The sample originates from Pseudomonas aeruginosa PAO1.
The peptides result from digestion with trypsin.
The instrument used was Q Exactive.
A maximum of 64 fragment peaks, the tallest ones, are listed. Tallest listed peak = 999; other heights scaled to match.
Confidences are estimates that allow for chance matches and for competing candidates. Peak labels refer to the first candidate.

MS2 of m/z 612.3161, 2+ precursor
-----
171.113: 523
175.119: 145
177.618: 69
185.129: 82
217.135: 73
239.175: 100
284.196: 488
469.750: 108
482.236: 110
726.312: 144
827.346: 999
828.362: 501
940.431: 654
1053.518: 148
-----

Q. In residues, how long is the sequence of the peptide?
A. It has 11 residues.

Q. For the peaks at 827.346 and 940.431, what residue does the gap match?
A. The separation is 113.085, consistent with leucine or isoleucine (L/I) at residue mass 113.084.

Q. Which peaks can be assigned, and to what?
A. y1 = 175.119, y4 = 482.236, y6 = 726.312, y7 = 827.346, y8 = 940.431, y9 = 1053.518, b2 = 171.113, b3 = 284.196, int. AL = 185.129

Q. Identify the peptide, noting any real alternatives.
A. VALLTDESYGR (99%)